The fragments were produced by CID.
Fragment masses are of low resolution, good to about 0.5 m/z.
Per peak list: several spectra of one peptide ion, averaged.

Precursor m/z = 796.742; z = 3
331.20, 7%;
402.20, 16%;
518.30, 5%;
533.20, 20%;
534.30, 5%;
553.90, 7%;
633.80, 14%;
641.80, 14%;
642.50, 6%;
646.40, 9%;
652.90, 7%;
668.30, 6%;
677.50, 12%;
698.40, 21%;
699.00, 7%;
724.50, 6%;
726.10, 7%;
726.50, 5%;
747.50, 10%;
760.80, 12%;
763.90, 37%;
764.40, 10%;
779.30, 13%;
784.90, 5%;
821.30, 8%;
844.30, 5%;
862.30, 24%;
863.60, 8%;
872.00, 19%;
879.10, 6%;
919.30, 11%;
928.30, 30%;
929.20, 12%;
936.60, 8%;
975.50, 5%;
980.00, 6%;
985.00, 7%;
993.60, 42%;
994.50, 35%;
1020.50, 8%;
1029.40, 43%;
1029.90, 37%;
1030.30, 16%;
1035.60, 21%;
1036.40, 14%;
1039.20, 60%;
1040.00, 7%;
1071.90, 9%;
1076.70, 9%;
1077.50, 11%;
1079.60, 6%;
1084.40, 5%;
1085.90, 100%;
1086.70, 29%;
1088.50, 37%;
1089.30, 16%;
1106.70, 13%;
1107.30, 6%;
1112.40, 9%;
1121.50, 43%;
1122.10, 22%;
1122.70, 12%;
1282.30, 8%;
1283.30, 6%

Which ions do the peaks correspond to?
331.20,y_3
402.20,y_4
533.20,y_5
646.40,y_6
747.50,y_7
862.30,y_8
993.60,y_9
641.80,y_11++
677.50,y_12++
1039.20,y_19++
1088.50,y_20++
726.10,y_20+++
936.60,b_9
1035.60,b_10
518.30,b_10++
1106.70,b_11
553.90,b_11++
633.80,b_12++
698.40,b_13++
821.30,b_15++
872.00,b_16++
928.30,b_17++
1029.40,b_19++
1085.90,b_20++
1121.50,b_21++
844.30,y_8-H2O
975.50,y_9-H2O
668.30,y_12-H2O++
1079.60,y_20-H2O++
985.00,b_18-H2O++
1020.50,b_19-H2O++
1112.40,b_21-H2O++
763.90,b_14++ or y_21+++
534.30,y_5 M+1
1036.40,b_10 M+1

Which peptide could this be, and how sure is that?
#1 VIVPVHYAGVAC(cam)EMDTIMALAK (99%)